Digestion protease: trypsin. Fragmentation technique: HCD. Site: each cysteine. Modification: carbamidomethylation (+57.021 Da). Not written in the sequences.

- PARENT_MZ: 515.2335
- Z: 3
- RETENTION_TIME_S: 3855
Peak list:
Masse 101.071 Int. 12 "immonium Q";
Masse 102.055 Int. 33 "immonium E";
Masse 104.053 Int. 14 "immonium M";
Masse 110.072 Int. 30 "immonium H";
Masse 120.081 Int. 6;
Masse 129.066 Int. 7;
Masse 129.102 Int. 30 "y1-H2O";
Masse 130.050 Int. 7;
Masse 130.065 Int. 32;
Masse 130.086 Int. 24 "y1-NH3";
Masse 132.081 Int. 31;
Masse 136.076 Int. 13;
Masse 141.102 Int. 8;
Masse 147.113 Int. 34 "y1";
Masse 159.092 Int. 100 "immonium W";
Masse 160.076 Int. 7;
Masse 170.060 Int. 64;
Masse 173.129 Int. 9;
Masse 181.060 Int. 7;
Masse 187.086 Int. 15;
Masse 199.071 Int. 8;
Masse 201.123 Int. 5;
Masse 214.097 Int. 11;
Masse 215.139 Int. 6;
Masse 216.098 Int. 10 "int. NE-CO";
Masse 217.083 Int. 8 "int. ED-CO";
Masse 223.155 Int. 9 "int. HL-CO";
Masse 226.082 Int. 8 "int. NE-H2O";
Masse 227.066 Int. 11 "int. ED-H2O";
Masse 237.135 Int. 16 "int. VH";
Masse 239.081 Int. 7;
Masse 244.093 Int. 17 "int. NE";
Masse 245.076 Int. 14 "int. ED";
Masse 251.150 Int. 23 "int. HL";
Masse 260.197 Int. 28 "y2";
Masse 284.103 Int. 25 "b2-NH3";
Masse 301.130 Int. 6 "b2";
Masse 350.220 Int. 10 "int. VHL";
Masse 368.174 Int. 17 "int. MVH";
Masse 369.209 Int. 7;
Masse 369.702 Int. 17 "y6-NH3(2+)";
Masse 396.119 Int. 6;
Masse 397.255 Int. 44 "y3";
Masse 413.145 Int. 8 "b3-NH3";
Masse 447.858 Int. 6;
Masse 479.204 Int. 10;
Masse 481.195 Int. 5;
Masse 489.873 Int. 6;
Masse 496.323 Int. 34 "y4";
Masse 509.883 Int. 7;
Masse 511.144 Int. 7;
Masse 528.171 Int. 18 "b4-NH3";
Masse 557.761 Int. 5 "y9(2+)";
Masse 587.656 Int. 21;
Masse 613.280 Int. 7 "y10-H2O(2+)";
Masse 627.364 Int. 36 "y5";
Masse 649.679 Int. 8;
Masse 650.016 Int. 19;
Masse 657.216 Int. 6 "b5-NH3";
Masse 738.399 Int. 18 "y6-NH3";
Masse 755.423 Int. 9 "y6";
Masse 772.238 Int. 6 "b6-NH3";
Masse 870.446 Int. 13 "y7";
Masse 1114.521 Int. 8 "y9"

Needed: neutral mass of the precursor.
Multiplying (m/z − 1.00728) by 3 gives a neutral mass of 1542.679 Da.

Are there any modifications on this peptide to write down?
No modifications to list.

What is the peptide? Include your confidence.
WNEDEDQMVHLK
Certainty: very strong

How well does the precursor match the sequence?
From the calculated m/z, 515.2330, an error of +0.9 ppm follows.

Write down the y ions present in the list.
y1, y2, y3, y4, y5, y6, y7 and y9.

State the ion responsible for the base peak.
The ion immonium W gives the peak at m/z 159.092; it corresponds to the immonium ion of tryptophan.

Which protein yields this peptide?
Dihydropyrimidine dehydrogenase [NADP(+)] (DPYD, Q12882), residues 419 to 430.